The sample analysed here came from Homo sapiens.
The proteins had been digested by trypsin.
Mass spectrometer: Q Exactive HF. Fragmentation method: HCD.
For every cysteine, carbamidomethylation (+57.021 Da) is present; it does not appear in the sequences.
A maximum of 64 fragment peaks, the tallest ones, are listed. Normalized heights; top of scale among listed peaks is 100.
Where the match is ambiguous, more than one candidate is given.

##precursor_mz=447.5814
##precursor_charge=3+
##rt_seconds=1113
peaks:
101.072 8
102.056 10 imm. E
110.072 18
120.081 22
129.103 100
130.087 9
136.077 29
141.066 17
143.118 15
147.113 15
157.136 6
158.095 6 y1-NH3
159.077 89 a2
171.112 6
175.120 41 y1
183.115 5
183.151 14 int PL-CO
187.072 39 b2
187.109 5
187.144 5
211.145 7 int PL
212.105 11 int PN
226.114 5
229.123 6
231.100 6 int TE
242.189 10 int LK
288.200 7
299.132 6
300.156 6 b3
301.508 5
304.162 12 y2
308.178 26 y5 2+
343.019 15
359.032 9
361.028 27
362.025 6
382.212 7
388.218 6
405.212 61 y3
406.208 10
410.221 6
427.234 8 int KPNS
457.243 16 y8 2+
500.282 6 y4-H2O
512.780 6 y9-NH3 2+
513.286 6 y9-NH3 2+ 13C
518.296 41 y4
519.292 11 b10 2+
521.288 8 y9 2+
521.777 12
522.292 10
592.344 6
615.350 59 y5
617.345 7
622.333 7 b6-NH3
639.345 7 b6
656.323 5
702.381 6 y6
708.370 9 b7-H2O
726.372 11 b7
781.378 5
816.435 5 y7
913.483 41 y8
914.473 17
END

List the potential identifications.
DALKPNSPLTER [99%]

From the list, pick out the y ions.
y1, y2, y3, y4, y5, y6, y7, y8 and y9.

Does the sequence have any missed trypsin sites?
No missed cleavages.